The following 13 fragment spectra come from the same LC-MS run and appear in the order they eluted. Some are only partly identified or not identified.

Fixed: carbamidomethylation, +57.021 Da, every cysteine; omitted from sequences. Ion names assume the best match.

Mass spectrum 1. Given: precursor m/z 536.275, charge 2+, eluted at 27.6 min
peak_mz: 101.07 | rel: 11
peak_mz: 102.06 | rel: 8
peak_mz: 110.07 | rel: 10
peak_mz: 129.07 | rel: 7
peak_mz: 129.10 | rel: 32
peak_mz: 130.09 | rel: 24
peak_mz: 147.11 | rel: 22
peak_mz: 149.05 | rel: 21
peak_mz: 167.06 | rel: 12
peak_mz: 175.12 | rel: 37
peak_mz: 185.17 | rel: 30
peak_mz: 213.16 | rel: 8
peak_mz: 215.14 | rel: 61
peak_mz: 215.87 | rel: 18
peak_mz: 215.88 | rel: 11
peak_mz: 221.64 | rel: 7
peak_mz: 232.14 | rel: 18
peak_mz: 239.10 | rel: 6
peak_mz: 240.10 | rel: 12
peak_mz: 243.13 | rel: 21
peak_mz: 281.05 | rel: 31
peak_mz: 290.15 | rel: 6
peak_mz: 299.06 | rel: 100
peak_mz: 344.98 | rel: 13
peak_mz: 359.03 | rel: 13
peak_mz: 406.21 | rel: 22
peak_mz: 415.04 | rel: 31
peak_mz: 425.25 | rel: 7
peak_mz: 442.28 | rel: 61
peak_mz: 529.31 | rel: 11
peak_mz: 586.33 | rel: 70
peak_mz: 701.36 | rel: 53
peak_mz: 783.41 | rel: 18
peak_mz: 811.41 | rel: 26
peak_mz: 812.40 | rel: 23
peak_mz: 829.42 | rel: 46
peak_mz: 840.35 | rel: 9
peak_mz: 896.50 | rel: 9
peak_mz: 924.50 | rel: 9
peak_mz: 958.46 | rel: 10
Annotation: y1 +R (175.12), y2 +G (232.14), y4 +PL (442.28), y5 +S (529.31), y6 +G (586.33), y7 +N[+0.9840] (701.36), y8 +Q (829.42), y9 +E (958.46), b2 +LE (243.13), y4-NH3 (425.25), y8-H2O (811.41), y8-NH3 (812.40), y8-H2O++ (406.21), a2 (215.14), Imm-Q (101.07), Imm-E (102.06)
Candidates:
#1 LEQN[+0.9840]GSPLGR: secure, 99%
Calculated mass: 1070.5356 Da | Share of listed intensity explained: 51% | Protein: DNA-binding protein SATB1 (SATB1, Q01826) | Protein positions: 33-42

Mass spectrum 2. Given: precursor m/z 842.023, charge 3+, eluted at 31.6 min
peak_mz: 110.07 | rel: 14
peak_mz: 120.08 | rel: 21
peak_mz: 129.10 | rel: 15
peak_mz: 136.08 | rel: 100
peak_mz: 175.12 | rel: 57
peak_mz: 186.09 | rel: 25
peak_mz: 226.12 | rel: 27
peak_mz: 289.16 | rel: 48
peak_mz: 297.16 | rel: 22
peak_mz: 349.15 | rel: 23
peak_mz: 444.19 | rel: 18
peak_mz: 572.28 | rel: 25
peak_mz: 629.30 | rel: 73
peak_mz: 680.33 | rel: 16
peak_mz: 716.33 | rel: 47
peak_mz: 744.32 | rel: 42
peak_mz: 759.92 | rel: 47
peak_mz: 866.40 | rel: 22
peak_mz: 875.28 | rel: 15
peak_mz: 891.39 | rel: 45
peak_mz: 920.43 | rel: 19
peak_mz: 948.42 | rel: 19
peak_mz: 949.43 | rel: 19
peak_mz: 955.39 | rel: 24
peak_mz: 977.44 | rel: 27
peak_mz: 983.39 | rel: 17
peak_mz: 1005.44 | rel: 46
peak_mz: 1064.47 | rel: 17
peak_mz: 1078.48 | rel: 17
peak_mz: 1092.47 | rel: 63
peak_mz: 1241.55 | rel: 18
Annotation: y1 +R (175.12), y2 +N (289.16), y5 +PGE (572.28), y6 +G (629.30), y7 +S[+27.9949] (744.32), y8 +F (891.39), y9 +G (948.42), y10 +G (1005.44), y11 +S (1092.47), b9 (955.39), internal-GQ (186.09), internal-YGQ (349.15), Imm-H (110.07), Imm-F (120.08), Imm-Y (136.08)
Candidates:
#1 QDHPSSM[+15.9949]GVYGQESGGFS[+27.9949]GPGENR: outside chance, 35%

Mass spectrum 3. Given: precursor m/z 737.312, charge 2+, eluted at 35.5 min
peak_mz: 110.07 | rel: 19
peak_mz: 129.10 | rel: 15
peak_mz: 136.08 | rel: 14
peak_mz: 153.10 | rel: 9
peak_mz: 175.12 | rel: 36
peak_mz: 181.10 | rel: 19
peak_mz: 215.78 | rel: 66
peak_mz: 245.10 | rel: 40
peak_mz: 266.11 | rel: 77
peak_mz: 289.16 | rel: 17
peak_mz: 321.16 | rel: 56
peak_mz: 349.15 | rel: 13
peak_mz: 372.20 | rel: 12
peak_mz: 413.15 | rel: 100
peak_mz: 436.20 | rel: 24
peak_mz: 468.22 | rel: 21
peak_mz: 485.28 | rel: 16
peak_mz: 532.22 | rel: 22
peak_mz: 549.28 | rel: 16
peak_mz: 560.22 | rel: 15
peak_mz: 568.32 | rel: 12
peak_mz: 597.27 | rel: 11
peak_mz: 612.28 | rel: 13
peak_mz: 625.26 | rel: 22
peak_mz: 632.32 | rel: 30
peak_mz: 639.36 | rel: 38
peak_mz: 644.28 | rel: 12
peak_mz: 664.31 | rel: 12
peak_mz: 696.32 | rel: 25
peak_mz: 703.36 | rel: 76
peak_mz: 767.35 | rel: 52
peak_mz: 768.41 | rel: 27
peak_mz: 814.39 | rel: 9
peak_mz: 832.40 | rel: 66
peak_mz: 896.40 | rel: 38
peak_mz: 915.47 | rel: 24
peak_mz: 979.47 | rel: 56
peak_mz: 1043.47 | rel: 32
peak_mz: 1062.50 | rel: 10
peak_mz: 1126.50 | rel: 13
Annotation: y1 +R (175.12), y2 +N (289.16), y5 +M[+31.9898]IM (696.32), y6 +A (767.35), y7 +E (896.40), y8 +F (1043.47), y10++ +PM[+15.9949] (644.28), y9-CH4SO (1126.50), y10-CH4SO++ (612.28), b3-H2O (266.11), b4-H2O (413.15), b5-H2O (560.22)
Candidates:
#1 EGPM[+15.9949]FEAM[+31.9898]IMNR: uncertain, 45%
#2 EGPM[+15.9949]FEAMIM[+31.9898]NR: uncertain, 40%
The doubt is over which residue is modified.

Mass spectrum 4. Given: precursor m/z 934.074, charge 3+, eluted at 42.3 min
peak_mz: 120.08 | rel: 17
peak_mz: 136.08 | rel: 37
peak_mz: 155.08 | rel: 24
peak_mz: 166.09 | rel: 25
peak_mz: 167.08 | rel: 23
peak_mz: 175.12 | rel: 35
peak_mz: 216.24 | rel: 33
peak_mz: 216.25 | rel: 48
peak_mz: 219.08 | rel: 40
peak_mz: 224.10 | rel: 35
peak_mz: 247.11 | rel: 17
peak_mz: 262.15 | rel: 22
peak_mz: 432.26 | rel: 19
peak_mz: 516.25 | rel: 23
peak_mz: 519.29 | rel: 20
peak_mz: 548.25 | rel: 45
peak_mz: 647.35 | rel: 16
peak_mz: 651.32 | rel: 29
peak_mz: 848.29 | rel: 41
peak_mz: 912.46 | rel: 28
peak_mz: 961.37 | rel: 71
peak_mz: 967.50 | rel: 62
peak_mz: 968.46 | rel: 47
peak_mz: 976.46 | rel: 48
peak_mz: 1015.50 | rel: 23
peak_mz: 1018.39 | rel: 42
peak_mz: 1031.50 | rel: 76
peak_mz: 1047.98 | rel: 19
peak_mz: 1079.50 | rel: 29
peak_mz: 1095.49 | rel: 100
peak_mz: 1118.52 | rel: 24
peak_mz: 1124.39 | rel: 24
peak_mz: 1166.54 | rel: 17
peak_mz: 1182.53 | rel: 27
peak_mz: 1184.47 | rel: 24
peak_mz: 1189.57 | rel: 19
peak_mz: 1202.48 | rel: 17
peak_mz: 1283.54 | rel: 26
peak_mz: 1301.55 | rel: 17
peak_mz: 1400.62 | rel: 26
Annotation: y1 +R (175.12), y2 +S (262.15), y4 +GL (432.26), y5 +S (519.29), y6 +Q (647.35), y10 (1095.49), y10++ (548.25), y11 +S (1182.53), b2 +SM (219.08), b7 (848.29), b8 +I (961.37), b9 +G (1018.39), b11 +PS (1202.48), b12 +V (1301.55), b13 +V (1400.62), y19-NH3++ (968.46), b11-H2O (1184.47), b12-H2O (1283.54), internal-GP (155.08), internal-VM[+15.9949] (247.11), Imm-F (120.08)
Candidates:
#1 SMDHFDDIGPSVVM[+15.9949]ASPGMM[+31.9898]QSGLSR: uncertain, 50%
#2 SMDHFDDIGPSVVM[+15.9949]ASPGM[+31.9898]MQSGLSR: uncertain, 40%
The doubt is over which residue is modified.

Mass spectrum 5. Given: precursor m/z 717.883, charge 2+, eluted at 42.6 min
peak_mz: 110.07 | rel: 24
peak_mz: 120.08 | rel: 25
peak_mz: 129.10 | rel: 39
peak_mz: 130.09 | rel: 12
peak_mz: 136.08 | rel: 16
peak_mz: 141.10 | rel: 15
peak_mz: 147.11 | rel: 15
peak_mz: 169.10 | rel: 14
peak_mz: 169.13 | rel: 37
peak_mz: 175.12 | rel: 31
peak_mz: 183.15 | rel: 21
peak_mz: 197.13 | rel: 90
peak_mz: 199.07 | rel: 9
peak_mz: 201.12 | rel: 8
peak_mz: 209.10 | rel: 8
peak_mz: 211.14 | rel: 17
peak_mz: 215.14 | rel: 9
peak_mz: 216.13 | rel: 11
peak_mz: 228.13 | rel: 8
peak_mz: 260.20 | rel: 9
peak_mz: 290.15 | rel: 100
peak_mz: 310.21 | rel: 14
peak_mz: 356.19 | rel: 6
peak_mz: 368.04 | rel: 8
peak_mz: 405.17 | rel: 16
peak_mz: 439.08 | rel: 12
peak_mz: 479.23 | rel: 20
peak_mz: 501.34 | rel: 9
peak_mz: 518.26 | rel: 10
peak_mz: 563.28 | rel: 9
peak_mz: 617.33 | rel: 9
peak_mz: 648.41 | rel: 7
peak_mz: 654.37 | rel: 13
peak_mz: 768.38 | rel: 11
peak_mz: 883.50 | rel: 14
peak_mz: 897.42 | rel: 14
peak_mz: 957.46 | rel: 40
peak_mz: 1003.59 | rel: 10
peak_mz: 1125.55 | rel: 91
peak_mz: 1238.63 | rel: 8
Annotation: y1 +R (175.12), y2 +D (290.15), y3 +N[+0.9840] (405.17), y4 +L (518.26), y5 +V (617.33), y8 +PNE (957.46), y8++ (479.23), y10 +PA (1125.55), y10++ (563.28), y11 +I (1238.63), b2 +VP (197.13), b3 +I (310.21), a2 (169.13), internal-PA-CO (141.10), internal-PA (169.10), internal-PI-CO (183.15), internal-PI (211.14)
Candidates:
#1 VPIPAPNEVLN[+0.9840]DR: secure, 99%
Calculated mass: 1433.7514 Da | Share of listed intensity explained: 65% | Protein: pre-mRNA 3' end processing protein WDR33 (WDR33, Q9C0J8) | Protein positions: 513-525

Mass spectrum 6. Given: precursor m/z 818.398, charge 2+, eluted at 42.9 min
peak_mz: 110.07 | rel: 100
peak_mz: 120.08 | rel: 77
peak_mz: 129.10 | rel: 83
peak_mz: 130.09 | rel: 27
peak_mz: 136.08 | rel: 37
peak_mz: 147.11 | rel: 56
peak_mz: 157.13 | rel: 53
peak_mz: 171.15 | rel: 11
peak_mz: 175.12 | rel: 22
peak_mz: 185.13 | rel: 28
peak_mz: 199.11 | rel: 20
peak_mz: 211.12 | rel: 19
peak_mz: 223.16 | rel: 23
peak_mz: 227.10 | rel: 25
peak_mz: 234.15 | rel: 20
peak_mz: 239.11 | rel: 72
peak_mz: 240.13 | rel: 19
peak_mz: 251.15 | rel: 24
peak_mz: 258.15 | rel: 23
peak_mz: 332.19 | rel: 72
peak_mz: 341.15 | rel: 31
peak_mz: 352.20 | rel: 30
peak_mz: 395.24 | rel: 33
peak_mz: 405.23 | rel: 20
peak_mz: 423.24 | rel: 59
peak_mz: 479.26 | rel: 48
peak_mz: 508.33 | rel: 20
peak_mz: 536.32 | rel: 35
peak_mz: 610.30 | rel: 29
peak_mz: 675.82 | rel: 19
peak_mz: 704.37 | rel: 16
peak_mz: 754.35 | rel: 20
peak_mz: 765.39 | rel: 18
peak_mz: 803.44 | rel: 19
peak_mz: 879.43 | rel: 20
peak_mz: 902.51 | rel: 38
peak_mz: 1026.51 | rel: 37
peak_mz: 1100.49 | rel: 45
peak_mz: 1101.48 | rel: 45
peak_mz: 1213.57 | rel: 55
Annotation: y1 +K (147.11), y3 +GQ (332.19), y4 +F (479.26), y5 +M (610.30), y9 (1100.49), y10 +L (1213.57), y11++ +H (675.82), b2 +AI (185.13), b4 +TH (423.24), b5 +L (536.32), b7 +NN[+0.9840] (765.39), b8 +N (879.43), b9 +F (1026.51), y1-H2O (129.10), y1-NH3 (130.09), y2-NH3 (258.15), b4-H2O (405.23), a2 (157.13), a4 (395.24), a5 (508.33), internal-TH-CO (211.12), internal-HL-CO (223.16), internal-TH (239.11), internal-HL (251.15), internal-ITH (352.20), Imm-H (110.07), Imm-F (120.08), y9 iso1 (1101.48)
Candidates:
#1 AITHLNN[+0.9840]NFMFGQK: favoured, 75%
#2 AITHLN[+0.9840]NNFMFGQK: outside chance, 20%
The doubt is over which residue is modified.
Protein: Heterogeneous nuclear ribonucleoprotein L (HNRNPL, P14866) | Protein positions: 435-448

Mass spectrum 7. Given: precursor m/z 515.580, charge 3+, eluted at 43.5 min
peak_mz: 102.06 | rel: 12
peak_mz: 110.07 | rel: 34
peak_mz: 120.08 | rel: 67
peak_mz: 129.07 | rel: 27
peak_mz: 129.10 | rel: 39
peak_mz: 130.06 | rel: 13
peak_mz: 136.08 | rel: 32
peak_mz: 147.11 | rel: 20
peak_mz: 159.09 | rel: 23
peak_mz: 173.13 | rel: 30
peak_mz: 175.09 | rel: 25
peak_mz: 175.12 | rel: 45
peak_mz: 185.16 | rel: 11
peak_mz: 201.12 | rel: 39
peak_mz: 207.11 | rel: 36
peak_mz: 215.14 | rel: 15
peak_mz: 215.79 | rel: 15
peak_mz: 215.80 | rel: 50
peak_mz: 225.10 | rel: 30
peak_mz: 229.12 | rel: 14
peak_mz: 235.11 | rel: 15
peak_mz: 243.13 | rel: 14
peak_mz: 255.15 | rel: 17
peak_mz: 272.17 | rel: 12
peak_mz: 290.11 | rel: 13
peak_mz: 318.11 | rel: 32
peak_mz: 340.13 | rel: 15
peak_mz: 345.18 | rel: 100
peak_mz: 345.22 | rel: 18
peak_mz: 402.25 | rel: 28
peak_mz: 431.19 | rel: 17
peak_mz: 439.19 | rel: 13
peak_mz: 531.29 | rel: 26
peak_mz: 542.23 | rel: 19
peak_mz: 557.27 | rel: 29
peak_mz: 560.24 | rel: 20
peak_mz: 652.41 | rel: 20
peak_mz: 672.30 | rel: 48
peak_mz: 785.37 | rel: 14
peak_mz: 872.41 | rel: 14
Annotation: y1 +K (147.11), y3++ +HE (207.11), y5 +SG (557.27), y6 +D (672.30), y7 +L (785.37), y8 +S (872.41), b2 +W[+15.9949]D (318.11), b3 +L (431.19), b4 +E (560.24), y1-H2O (129.10), b4-H2O (542.23), a1 (175.09), a2 (290.11), Imm-E (102.06), Imm-H (110.07), Imm-W (159.09)
Candidates:
#1 W[+15.9949]DLEISLDSGHEK: favoured, 75%

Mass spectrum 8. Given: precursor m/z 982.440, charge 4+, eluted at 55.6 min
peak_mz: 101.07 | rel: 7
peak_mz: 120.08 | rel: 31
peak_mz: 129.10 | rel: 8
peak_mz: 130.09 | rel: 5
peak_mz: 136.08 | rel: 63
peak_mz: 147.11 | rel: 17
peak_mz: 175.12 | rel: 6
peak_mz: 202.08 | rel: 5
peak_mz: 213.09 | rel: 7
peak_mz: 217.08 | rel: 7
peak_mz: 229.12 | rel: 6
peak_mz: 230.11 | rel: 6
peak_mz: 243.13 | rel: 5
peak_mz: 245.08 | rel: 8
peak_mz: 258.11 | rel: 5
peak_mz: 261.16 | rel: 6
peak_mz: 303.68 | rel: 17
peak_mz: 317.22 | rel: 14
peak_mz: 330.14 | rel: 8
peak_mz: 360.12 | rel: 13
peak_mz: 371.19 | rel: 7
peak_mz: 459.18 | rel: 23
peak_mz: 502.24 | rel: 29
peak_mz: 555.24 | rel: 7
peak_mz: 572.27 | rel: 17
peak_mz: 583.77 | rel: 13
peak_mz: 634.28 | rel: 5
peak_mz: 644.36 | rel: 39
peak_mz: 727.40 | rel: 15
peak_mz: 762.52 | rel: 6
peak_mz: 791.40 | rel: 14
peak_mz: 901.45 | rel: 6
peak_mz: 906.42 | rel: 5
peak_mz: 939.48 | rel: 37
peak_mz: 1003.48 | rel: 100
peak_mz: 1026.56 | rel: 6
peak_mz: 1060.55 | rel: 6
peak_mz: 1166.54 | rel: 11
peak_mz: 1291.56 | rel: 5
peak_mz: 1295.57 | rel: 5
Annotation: y1 +K (147.11), y3 +GI (317.22), y6 +PTE (644.36), y7 +M[+15.9949] (791.40), y8 +D (906.42), y9 +P (1003.48), y9++ (502.24), y10 +Y (1166.54), y10++ (583.77), b2 +SN (202.08), b3 +Q (330.14), b4 +E (459.18), b5 +L (572.27), y1-H2O (129.10), y1-NH3 (130.09), y7-CH4SO (727.40), y9-CH4SO (939.48), b5-NH3 (555.24), b12-NH3 (1291.56), internal-PD (213.09), internal-SE (217.08), internal-QT (230.11), internal-EL (243.13), internal-ED (245.08), internal-QE (258.11), internal-FL (261.16), internal-PDM[+15.9949] (360.12), internal-QEL (371.19), Imm-Q (101.07), Imm-F (120.08), Imm-Y (136.08)
Candidates:
#1 SNQELSEQGTSFSQTCLTQFLEDEYPDM[+15.9949]PTEGIK with an M+1 precursor: probable, 90%
Calculated mass: 3924.7194 Da | Share of listed intensity explained: 89% | Protein: Large ribosomal subunit protein mL44 (MRPL44, Q9H9J2) | Protein positions: 121-154

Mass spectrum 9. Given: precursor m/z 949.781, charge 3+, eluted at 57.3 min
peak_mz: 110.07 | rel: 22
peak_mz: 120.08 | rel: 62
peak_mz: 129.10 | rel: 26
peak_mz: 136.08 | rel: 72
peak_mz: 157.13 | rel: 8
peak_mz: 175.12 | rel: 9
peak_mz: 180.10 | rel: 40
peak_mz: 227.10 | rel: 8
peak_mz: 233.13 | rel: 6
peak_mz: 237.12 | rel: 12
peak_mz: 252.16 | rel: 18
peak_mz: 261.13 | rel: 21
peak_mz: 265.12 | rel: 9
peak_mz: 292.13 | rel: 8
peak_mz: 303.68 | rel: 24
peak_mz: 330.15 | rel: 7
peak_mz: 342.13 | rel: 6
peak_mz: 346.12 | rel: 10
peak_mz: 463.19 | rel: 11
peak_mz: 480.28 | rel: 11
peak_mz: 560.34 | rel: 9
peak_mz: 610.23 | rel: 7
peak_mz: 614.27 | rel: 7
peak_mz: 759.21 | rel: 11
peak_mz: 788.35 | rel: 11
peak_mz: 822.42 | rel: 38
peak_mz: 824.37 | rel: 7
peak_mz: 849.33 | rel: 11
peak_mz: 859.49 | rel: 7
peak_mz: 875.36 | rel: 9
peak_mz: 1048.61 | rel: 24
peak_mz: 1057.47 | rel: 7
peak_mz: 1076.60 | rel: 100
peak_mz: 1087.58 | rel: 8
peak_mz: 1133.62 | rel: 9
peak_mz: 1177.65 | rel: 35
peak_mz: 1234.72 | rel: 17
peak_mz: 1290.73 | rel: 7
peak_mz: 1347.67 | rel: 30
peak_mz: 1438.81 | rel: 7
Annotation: y5 (560.34), y8 +AID (859.49), y12 (1347.67), b2 +LM[+15.9949] (261.13), b4 +SD (463.19), b8 (849.33), y1-H2O (129.10), b3-H2O (330.15), a2 (233.13), internal-PED (342.13), Imm-F (120.08), Imm-Y (136.08)
Candidates:
#1 LM[+15.9949]SDPDSSIIDFYPEDFAIDLN[+0.9840]GKK: favoured, 80%

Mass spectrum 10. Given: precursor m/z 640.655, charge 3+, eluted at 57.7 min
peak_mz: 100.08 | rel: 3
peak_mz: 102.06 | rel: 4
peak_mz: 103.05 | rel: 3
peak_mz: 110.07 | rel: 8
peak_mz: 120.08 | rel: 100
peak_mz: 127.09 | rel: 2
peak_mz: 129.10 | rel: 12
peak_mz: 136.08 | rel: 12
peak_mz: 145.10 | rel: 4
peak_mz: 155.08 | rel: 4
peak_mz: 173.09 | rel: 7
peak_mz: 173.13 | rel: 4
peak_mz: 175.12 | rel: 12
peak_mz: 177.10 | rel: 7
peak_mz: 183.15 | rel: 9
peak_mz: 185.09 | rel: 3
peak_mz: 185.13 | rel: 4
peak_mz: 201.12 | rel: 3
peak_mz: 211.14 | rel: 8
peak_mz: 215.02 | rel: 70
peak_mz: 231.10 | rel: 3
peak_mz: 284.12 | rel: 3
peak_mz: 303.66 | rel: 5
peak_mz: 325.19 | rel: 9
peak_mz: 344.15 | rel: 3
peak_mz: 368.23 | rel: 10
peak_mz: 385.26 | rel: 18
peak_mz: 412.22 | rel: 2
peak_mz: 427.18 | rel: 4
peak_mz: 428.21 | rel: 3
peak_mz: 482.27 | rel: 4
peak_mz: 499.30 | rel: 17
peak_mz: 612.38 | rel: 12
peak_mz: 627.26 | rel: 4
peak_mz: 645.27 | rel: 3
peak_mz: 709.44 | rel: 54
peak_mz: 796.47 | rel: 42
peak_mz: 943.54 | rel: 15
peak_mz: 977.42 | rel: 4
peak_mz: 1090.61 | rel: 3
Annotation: y1 +R (175.12), y3 +PI (385.26), y4 +N (499.30), y5 +L (612.38), y6 +P (709.44), y7 +S (796.47), y8 +F (943.54), y9 +F (1090.61), b2 +AT (173.09), b6 (645.27), b9 +ANF (977.42), y3-NH3 (368.23), y4-NH3 (482.27), b2-H2O (155.08), b3-H2O (284.12), b6-H2O (627.26), a2 (145.10), internal-PL-CO (183.15), internal-SP (185.09), internal-IA (185.13), internal-PL (211.14), internal-TE (231.10), internal-PLN (325.19), internal-N[+0.9840]DI (344.15), internal-SPLN (412.22), Imm-E (102.06), Imm-F (120.08)
Candidates:
#1 ATEN[+0.9840]DIANFFSPLNPIR: probable, 95%
Calculated mass: 1918.9425 Da | Share of listed intensity explained: 73% | Protein: Heterogeneous nuclear ribonucleoprotein H3 (HNRNPH3, P31942) | Protein positions: 206-222

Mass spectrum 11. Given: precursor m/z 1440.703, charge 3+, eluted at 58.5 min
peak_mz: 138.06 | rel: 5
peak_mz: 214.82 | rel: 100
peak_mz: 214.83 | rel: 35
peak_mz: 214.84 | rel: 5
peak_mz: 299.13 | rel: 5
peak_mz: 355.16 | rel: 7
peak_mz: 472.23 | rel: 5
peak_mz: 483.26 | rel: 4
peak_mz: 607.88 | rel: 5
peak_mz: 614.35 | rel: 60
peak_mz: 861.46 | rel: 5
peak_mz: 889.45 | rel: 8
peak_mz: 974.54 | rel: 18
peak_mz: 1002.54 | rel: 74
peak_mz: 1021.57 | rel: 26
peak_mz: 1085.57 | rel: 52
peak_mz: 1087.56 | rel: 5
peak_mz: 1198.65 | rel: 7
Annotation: y5 (614.35), y10 (1085.57), y11 +I (1198.65), b7 (889.45), b8 +L (1002.54), y10-CH4SO (1021.57), a7 (861.46), a8 (974.54), internal-PNS (299.13), internal-PEQ (355.16), internal-PGM[+15.9949]GI (472.23), internal-PNSLA (483.26)
Candidates:
#1 DRYNLNLLPGMSEDGVEYDDLEPNSLAVIPGM[+15.9949]GIPEQLK with an M+2 precursor: uncertain, 50%
#2 DRYNLNLLPGMSEDGVEYDDLEPNSLAVIP[+15.9949]GMGIPEQLK with an M+2 precursor: outside chance, 5%
The doubt is over which residue is modified.

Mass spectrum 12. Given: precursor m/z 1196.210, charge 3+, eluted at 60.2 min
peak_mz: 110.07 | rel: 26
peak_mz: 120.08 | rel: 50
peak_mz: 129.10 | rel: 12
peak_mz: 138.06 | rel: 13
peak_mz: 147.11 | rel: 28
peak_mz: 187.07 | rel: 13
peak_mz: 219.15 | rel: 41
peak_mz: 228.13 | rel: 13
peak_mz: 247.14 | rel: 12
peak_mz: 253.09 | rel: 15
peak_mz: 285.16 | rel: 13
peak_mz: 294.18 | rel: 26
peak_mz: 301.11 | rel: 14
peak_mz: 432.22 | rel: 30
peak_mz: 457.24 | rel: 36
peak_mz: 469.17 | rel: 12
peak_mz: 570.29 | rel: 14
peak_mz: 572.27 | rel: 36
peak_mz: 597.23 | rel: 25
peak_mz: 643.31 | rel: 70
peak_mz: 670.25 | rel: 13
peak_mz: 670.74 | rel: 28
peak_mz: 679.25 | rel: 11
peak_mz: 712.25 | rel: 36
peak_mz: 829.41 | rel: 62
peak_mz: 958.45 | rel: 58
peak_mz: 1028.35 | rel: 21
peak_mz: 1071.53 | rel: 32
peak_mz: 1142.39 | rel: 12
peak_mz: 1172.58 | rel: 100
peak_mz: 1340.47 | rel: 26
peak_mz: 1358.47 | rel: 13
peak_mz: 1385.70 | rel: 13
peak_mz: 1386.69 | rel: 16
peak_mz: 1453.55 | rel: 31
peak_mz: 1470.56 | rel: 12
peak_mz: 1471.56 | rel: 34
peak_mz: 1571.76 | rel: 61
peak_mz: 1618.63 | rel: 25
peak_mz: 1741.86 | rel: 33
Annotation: y1 +K (147.11), y2 +F (294.18), y3 +Y (457.24), y4 +D (572.27), y5 +A (643.31), y7 +SV (829.41), y8 +E (958.45), y9 +I (1071.53), y10 +T (1172.58), y12 +NV (1385.70), y14 +GE (1571.76), y16 +GL (1741.86), b2 +HD (253.09), b4 +SE (469.17), b5 +Q (597.23), b6 +D (712.25), b9 +NSD (1028.35), b10 +N (1142.39), b12 +N[+0.9840]T (1358.47), b13 +I (1471.56), b14 +F (1618.63), y1-H2O (129.10), b12-H2O (1340.47), b12-H2O++ (670.74), b13-H2O (1453.55), internal-GE (187.07), internal-FV-CO (219.15), internal-VQ (228.13), internal-FV (247.14), internal-VQG (285.16), internal-GEN (301.11), internal-FVQG (432.22), Imm-H (110.07), Imm-F (120.08), y12 iso1 (1386.69)
Candidates:
#1 HDSEQDNSDNN[+0.9840]TIFVQGLGENVTIESVADYFK: probable, 85%
#2 HDSEQDNSDN[+0.9840]NTIFVQGLGENVTIESVADYFK: outside chance, 10%
The doubt is over which residue is modified.
Calculated mass: 3585.6019 Da | Share of listed intensity explained: 94% | Protein: RNA-binding protein FUS (FUS, P35637) | Protein positions: 275-306

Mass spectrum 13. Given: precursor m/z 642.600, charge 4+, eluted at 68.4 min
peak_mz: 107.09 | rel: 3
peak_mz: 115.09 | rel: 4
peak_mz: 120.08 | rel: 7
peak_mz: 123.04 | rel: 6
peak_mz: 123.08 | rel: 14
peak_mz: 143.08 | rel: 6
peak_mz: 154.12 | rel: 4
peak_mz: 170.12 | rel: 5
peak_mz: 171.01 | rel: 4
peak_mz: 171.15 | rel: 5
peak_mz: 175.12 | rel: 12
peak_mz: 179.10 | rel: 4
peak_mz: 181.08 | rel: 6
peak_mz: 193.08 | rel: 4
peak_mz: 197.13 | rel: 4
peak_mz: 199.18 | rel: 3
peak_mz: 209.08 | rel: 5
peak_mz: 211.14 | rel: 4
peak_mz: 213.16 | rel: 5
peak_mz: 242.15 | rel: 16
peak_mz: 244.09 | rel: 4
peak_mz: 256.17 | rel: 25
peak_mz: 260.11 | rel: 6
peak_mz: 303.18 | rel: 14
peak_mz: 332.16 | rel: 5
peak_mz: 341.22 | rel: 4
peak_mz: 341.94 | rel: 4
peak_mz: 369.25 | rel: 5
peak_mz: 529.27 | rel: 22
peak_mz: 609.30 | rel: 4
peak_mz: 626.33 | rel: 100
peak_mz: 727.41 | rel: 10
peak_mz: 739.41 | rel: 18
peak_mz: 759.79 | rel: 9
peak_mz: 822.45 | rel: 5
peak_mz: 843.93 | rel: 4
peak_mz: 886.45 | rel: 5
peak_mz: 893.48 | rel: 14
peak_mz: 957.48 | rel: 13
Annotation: y1 +R (175.12), y2 +Q (303.18), y4 +PE (529.27), y5 +P (626.33), y6 +L (739.41), y7 +M[+15.9949] (886.45), y8 +A (957.48), b2 +AA (143.08), b3 +L (256.17), b4 +I (369.25), b7 +MQV (727.41), y5-NH3 (609.30), y7-CH4SO (822.45), y8-CH4SO (893.48), a2 (115.09), internal-LP (211.14), internal-VL (213.16), internal-LQ (242.15), internal-DQ (244.09), internal-MQ (260.11), internal-IAM[+15.9949] (332.16), internal-QVL (341.22)
Candidates:
#1 AALIMQVLQLTADQIAM[+15.9949]LPPEQR with an M+1 precursor: secure, 99%
Calculated mass: 2565.3659 Da | Share of listed intensity explained: 77%

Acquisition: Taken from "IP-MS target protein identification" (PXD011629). Experimental condition: material: SDS-PAGE gel band of immunoprecipitate; treatment: immunoprecipitation with monoclonal antibody; extract: antibody pull-down, in-gel digest. Enzymatic digestion was performed using trypsin. Fragment ions were generated by HCD.